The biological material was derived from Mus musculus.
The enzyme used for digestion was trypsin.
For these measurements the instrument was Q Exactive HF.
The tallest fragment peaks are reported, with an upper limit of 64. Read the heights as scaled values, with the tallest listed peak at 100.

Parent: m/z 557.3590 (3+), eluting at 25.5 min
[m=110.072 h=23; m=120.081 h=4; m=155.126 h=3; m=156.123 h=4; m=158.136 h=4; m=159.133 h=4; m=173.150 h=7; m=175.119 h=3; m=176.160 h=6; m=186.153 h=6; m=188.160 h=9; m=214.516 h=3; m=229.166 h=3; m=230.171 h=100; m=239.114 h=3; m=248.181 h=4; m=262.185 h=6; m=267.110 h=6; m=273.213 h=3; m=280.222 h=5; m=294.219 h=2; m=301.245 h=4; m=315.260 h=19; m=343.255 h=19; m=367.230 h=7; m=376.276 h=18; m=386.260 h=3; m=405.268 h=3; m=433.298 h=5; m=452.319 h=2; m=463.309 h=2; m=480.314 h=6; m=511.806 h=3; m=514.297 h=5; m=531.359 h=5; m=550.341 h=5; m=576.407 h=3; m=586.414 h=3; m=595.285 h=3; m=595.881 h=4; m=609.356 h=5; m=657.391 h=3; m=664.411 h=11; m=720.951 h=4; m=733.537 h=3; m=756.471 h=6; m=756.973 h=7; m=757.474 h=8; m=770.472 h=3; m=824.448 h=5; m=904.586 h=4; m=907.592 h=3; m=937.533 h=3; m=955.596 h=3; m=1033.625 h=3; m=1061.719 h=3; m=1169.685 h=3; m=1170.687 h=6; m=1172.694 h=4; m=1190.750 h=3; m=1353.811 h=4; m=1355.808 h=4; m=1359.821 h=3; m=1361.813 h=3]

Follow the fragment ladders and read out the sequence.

For the precursor at m/z 557.3590 in charge state 3+, the neutral mass is 1669.055 Da.

y-ion ladder, read starting at the C-terminus, from H2O plus a proton (19.018):
y1 376.276: +357.258 = K(+229.16)
y2 733.537: +357.261 = K(+229.16)
y? 1061.719: +328.182 = residues left unassigned
y? 1190.750: +129.031 = E
Step from the final y ion to the whole peptide (MH+): 479.31 = possibly H + L/I, after taking off the terminal +229.16 (order not shown)

b fragments, read from the N-terminus, starting with one proton (1.007):
b1 343.255: +342.248 = L/I with the terminal +229.16
b2 480.314: +137.059 = H
b3 609.356: +129.042 = E
b5 824.448: +215.092 = possibly N + T, or Q + S (order not shown)
b6 937.533: +113.085 = L/I
From the end of the b ladder to the whole peptide (MH+, less water): 714.52 = maybe K(+229.16) + K(+229.16)

The steps fix [TMT6plex]-LHE[215.092]LK[TMT6plex]K[TMT6plex], where a mass stands for residues that they leave open. L stands for leucine or isoleucine, which have the same mass.

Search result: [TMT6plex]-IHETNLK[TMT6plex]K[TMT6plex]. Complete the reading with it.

TN accounts for the 215.092 gap (calc. 215.091).
The whole peptide comes to 1669.050 Da, against 1669.055 measured.

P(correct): 99%
Labelled peaks: 230.171 (cleaved tag), 110.072 (imm(H)), 315.260 (a1), 343.255 (b1), 376.276 (y1), 664.411 (y7^2), 480.314 (b2), 531.359 (y5^2), 609.356 (b3), 824.448 (b5), 595.881 (y6^2), 1061.719 (y5), 937.533 (b6), 733.537 (y2), 1190.750 (y6), 452.319 (a2)